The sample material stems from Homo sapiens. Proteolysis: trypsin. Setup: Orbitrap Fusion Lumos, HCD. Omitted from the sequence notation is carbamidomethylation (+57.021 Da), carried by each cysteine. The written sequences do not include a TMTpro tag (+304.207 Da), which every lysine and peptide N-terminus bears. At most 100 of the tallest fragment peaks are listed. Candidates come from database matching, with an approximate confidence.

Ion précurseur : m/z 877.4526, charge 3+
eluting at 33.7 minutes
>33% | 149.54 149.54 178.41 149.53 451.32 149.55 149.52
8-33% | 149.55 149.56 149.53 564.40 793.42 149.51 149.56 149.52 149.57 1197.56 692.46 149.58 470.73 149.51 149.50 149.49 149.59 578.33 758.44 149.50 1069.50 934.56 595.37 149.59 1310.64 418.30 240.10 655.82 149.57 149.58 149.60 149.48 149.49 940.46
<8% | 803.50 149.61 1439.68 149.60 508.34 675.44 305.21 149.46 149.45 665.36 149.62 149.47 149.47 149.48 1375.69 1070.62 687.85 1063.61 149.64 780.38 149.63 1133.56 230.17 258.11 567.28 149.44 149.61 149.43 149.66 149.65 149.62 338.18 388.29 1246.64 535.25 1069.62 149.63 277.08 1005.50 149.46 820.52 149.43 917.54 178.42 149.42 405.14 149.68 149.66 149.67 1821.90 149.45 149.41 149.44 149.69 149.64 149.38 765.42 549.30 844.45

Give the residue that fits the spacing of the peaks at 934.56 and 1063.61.
The difference is 129.05, which corresponds to glutamate (E), residue mass 129.04.

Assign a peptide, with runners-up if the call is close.
LCSQM[Oxidation]EQLEQENQQLK [near certain, 99%]

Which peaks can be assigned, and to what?
  451.32 y1
  564.40 y2
  692.46 y3
  820.52 y4
  934.56 y5
  1063.61 y6
  418.30 b1
  578.33 b2
  665.36 b3
  793.42 b4
  940.46 b5
  1069.50 b6
  1197.56 b7
  1310.64 b8
  1439.68 b9
  675.44 y3-NH3
  803.50 y4-NH3
  917.54 y5-NH3
  1005.50 b6-CH4SO
  1133.56 b7-CH4SO
  1246.64 b8-CH4SO
  1375.69 b9-CH4SO
  765.42 a4
  305.21 cleaved tag

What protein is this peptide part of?
GRIP1-associated protein 1 (GRIPAP1, Q4V328), residues 103 to 118.

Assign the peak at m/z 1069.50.
The peak at m/z 1069.50 is b6: the first 6 residues (LCSQME), charge 1+.